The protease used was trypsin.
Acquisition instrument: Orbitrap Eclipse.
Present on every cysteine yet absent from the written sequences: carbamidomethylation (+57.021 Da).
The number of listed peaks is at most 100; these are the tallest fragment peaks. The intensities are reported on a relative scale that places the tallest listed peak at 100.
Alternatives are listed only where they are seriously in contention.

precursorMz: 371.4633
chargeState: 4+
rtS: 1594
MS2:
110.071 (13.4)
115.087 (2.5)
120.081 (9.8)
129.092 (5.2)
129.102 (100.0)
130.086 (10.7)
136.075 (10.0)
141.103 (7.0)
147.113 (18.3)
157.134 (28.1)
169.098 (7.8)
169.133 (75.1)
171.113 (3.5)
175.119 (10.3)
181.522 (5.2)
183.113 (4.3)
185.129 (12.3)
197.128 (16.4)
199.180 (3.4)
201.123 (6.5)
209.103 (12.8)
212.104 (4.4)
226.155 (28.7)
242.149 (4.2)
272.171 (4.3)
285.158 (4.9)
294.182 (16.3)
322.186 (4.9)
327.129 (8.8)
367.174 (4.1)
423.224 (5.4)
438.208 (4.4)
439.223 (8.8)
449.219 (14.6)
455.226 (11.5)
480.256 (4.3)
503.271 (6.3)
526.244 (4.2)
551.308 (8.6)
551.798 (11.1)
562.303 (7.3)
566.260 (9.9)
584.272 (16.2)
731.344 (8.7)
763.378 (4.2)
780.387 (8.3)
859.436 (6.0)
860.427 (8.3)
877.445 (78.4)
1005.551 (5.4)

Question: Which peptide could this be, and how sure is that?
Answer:
- LAPVPKPNDKEFK | near certain

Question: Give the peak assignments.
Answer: 129.10 -> y1-H2O, 877.45 -> y7, 157.13 -> a2, 147.11 -> y1, 294.18 -> y2, 185.13 -> b2, 455.23 -> internal KPND, 551.80 -> y9++, 130.09 -> y1-NH3, 120.08 -> immonium F, 439.22 -> y7++, 327.13 -> internal PND, 860.43 -> y7-NH3, 780.39 -> y6, 503.27 -> y8++, 859.44 -> y7-H2O, 1005.55 -> y8, 423.22 -> y3